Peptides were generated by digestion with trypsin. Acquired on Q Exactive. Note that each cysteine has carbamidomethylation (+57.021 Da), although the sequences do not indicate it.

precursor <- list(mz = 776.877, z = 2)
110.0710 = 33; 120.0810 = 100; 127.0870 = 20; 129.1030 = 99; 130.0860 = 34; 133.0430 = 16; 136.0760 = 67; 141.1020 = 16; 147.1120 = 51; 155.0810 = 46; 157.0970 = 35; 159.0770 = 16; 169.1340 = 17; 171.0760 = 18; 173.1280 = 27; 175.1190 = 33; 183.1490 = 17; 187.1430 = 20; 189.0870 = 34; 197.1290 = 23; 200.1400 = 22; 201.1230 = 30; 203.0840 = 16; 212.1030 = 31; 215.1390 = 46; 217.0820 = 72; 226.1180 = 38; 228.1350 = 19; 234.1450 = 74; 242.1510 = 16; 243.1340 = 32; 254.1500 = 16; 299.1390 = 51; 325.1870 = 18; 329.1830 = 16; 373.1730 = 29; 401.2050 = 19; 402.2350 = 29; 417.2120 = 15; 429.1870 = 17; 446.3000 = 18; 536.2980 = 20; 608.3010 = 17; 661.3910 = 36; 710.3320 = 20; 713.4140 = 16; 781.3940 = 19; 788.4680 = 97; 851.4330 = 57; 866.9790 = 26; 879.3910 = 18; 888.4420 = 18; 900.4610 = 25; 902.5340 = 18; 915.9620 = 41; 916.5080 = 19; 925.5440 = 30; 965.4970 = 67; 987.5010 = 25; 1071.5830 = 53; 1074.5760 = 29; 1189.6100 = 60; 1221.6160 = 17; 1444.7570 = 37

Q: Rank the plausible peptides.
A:
  SEFDGDLQSQLVSK - confident

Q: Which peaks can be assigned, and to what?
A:
120.0810	F immonium
129.1030	y(1)-H2O
130.0860	y(1)-NH3
147.1120	y(1)
189.0870	a(2)
217.0820	b(2)
234.1450	y(2)
329.1830	internal LQS
446.3000	y(4)
661.3910	y(6)
902.5340	y(8)
1074.5760	y(10)
1189.6100	y(11)

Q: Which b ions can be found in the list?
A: b2.